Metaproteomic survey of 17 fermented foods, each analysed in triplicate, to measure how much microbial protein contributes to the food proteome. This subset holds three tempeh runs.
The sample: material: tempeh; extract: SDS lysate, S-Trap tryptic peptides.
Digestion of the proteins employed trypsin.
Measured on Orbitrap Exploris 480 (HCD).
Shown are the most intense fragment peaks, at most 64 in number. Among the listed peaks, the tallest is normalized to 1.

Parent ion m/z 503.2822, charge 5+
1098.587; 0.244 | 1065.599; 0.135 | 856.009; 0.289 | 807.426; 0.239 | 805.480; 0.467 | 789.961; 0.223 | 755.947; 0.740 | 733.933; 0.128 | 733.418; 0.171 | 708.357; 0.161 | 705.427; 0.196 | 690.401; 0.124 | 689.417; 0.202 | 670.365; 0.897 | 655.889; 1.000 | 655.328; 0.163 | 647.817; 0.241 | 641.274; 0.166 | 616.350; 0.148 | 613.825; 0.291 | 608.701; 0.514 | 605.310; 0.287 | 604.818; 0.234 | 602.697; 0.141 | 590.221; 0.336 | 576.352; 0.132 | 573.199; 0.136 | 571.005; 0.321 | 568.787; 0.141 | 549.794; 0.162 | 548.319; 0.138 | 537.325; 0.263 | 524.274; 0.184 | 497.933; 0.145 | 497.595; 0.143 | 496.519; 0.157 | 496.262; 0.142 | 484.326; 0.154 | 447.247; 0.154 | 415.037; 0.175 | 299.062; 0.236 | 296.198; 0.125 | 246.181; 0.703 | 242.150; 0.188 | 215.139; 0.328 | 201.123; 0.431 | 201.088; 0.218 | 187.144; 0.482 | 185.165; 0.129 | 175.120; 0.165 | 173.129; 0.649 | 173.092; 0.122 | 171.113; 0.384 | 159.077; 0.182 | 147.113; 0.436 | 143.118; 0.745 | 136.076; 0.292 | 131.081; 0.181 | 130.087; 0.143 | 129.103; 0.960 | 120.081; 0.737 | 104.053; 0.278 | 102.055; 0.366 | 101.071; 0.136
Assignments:
| m/z | ion |
|---|---|
| 147.113 | y1 |
| 246.181 | y2 |
| 655.889 | y11(2+) |
| 705.427 | y12(2+) |
| 755.947 | y13(2+) |
| 805.480 | y14(2+) |
| 537.325 | y14(3+) |
| 856.009 | y15(2+) |
| 571.005 | y15(3+) |
| 608.701 | y16(3+) |
| 159.077 | b2 |
| 590.221 | b6 |
| 129.103 | y1-18 |
| 130.087 | y1-17 |
| 573.199 | b6-17 |
| 131.081 | a2 |
| 102.055 | imm(E) |
| 104.053 | imm(M) |
Proposed peptide: ASMENGVLTVTVPKEEIKKPDVK
Assignment confidence: probable, 90%
Mods: none
Monoisotopic mass: 2511.3618 Da
Precursor neutral mass: 2511.375 Da